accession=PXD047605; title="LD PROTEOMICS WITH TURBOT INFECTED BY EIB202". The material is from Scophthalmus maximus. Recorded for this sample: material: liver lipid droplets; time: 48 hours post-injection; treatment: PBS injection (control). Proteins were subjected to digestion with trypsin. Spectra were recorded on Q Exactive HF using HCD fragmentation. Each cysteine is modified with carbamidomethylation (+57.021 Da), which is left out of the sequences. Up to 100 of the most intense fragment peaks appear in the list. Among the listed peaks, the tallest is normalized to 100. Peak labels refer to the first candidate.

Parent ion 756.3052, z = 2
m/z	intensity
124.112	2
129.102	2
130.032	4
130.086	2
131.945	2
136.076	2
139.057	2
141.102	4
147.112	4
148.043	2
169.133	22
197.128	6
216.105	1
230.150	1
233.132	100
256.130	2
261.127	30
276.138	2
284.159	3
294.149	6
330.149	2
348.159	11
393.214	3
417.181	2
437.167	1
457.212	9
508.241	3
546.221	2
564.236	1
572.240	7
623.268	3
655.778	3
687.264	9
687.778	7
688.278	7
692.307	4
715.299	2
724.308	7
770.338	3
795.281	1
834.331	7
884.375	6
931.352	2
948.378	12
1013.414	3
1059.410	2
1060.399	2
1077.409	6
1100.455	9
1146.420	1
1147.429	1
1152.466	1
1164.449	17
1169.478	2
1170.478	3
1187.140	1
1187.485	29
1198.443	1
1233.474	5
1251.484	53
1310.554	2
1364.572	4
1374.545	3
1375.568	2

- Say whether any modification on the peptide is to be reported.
  Yes, it carries oxidation on M1 and oxidation on M11.

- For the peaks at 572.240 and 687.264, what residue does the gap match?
  The peaks are 115.024 apart, matching aspartate (D) with residue mass 115.027.

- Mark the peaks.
  233.132 [a2] | 1251.484 [y10] | 261.127 [b2] | 1187.485 [y10-64] | 1164.449 [y9] | 948.378 [y7] | 348.159 [b3] | 687.264 [y5] | 1100.455 [y9-64] | 457.212 [y3] | 572.240 [y4] | 724.308 [precursor-64^2] | 834.331 [y6] | 1077.409 [y8] | 884.375 [y7-64] | 294.149 [y2] | 197.128 [b2-64] | 1233.474 [y10-18] | 147.112 [y1] | 1364.572 [y11] | 284.159 [b3-64] | 770.338 [y6-64] | 1013.414 [y8-64] | 623.268 [y5-64] | 393.214 [y3-64] | 508.241 [y4-64] | 129.102 [y1-18] | 1060.399 [y8-17] | 1059.410 [y8-18] | 330.149 [b3-18] | 130.086 [y1-17] | 136.076 [Imm-Y] | 417.181 [b4-18] | 276.138 [y2-18] | 546.221 [b5-18] | 931.352 [y7-17] | 230.150 [y2-64] | 564.236 [b5] | 1147.429 [y9-17]

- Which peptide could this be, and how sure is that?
  M[Oxidation]ISSENFDDYM[Oxidation]K (prob. 0.99)

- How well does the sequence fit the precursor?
  Theoretical m/z 756.3051; mass error +0.2 ppm.

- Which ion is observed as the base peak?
  At m/z 233.132 the ion is a2, which denotes the first 2 residues (MI), charge 1+, minus CO.

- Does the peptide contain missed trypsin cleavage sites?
  Missed sites: 0.

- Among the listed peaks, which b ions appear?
  b2, b3 and b5.